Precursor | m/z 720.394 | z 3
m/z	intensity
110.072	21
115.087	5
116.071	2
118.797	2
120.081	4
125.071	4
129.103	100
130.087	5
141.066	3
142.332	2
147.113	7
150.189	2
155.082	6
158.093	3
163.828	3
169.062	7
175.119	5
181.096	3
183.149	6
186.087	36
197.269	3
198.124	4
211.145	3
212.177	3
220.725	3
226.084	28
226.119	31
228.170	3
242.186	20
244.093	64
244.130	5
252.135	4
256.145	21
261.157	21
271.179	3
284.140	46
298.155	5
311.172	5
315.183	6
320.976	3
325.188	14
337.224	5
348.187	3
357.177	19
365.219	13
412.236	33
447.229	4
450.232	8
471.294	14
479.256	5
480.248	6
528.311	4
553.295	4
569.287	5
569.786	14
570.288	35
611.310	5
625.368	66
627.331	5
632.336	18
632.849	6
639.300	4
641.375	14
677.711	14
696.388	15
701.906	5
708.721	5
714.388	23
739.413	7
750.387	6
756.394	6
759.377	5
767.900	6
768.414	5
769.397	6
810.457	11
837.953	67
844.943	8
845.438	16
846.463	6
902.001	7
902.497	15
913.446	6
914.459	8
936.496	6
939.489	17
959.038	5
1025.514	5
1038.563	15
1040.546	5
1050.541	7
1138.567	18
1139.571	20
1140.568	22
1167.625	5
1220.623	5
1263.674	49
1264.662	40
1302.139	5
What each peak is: y(1) at 147.113, y(2) at 261.157, y(4) at 471.294, y(5) at 528.311, y(6) at 625.368, y(7) at 739.413, y(8) at 810.457, y(9) at 939.489, y(10) at 1038.563, y(12) at 1263.674, y(12) 2+ at 632.336, y(13) 2+ at 696.388, y(15) 2+ at 837.953, y(16) 2+ at 902.001, b(2) at 244.093, b(3) at 357.177, b(6) at 768.414, b(13) 2+ at 767.900, b(15) 2+ at 844.943, y(1)-H2O at 129.103, y(1)-NH3 at 130.087, y(2)-NH3 at 244.130, y(5)-NH3 2+ at 256.145, b(2)-H2O at 226.084, b(6)-H2O at 750.387, prec-H2O 3+ at 714.388, int PG at 155.082, int AN-CO at 158.093, int PL-CO at 183.149, int AN at 186.087, int PQ-CO at 198.124, int PL at 211.145, int PQ at 226.119, int LK at 242.186, int PGP at 252.135, int PW at 284.140, int WK at 315.183, int PQV at 325.188, int PGPL at 365.219, int KPW at 412.236, y(16) 2+ M+1 at 902.497
Likeliest peptide: ENLKPWKPQVEANPGPLNK
Match probability: 99%
Calculated mass: 2158.1535 Da
Share of listed intensity explained: 66%

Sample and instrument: The sample was sourced from Homo sapiens. The sample was digested using trypsin. Note that fragmentation was by HCD.